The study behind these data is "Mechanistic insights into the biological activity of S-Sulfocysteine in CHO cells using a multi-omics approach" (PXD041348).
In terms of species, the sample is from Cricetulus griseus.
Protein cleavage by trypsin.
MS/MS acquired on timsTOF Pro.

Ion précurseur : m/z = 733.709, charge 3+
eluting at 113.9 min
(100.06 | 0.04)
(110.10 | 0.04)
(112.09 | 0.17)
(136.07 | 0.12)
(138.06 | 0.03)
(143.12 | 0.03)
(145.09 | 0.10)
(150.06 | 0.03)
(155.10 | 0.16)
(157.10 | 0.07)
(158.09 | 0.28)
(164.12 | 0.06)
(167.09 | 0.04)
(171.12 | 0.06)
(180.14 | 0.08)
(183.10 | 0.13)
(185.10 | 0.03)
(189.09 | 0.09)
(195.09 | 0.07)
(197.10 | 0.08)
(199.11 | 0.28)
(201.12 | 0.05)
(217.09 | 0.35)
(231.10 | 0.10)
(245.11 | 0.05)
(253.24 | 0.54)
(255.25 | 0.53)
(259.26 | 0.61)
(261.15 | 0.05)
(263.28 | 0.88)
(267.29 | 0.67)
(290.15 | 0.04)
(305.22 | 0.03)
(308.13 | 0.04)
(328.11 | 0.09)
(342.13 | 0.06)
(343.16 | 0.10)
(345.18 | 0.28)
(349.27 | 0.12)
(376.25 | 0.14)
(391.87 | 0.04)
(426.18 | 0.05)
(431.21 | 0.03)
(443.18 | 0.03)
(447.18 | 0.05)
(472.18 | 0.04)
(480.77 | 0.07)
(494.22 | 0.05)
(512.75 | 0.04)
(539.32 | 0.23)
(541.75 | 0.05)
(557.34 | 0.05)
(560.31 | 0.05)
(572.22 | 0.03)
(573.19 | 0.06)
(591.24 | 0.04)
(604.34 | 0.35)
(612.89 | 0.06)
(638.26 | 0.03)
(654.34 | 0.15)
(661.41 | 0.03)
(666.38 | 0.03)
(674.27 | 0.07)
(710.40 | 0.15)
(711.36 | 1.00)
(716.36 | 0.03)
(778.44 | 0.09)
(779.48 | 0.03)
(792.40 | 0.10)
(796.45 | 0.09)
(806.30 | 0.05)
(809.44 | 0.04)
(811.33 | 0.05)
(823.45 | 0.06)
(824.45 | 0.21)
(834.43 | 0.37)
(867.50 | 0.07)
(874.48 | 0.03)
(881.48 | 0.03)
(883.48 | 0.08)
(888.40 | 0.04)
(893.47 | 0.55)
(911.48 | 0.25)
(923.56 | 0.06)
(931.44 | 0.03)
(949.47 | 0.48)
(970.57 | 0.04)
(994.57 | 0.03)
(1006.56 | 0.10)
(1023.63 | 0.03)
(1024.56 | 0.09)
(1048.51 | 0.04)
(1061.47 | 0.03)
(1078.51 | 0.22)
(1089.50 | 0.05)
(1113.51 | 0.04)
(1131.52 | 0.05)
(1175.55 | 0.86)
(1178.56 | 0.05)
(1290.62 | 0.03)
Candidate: (tmtpro)-AYDGLSLPEDTETVTAGR (0.99)
Chemical formula: C88[13C]7H152N22[15N]2O35; Calculated mass: 2198.1027 Da; Backbone bonds with an ion: 11 of 17; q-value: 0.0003; Protein: Basement membrane-specific heparan sulfate proteoglycan core protein (Hspg2, A0A8C2N3A8); Residues: 28-45; Protein's organism: Cricetulus griseus
Peak assignments: immonium Y (136.07); y1-NH3 (158.09); whole tag (305.22); internal PED (342.13); b1 (376.25); internal TETV (431.21); internal DTET (447.18); b2 (539.32); internal PEDTE (572.22); y6 (604.34); b3 (654.34); b4 (711.36); y7-NH3 (716.36); a5 (796.45); b5 (824.45); y8 (834.43); a6 (883.48); b6-H2O (893.47); b6 (911.48); y9-H2O (931.44); y9 (949.47); b7-H2O (1006.56); b7 (1024.56); y10-NH3 (1061.47); y10 (1078.51); y11 (1175.55)